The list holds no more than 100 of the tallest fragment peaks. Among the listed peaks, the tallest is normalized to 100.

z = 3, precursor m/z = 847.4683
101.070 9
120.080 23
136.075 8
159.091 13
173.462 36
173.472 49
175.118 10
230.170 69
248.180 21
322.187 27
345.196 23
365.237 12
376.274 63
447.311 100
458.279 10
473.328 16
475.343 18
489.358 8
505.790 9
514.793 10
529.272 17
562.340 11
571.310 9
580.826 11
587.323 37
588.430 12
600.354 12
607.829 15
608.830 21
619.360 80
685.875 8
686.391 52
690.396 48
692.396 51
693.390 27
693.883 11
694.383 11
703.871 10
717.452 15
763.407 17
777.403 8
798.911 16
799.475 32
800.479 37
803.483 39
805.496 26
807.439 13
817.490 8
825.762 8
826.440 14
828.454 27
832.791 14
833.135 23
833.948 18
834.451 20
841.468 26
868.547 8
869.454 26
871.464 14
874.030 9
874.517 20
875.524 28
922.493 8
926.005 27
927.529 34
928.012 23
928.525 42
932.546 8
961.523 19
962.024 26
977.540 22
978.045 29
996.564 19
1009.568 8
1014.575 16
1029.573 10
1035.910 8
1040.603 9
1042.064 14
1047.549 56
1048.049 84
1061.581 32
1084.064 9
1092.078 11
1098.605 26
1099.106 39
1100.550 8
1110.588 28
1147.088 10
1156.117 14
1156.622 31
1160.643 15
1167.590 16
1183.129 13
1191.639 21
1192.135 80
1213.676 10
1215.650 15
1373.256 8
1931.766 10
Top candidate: no reliable match
Precursor neutral mass: 2539.383 Da

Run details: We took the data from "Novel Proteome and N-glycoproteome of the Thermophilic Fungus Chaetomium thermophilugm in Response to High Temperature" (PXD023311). The sample was obtained from Thermochaetoides thermophila. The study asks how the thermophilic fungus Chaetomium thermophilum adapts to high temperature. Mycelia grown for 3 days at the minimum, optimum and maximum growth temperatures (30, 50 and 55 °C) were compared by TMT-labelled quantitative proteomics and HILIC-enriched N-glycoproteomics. Recorded for this sample: strain: CGMCC 3.17990; material: mycelium; medium: CCM medium; time: 3 days growth; temperature: 30, 50 and 55 °C mixed in one TMT set; fraction: 3. Proteins were cut into peptides with trypsin. Instrument = Q Exactive Plus; fragmentation = HCD.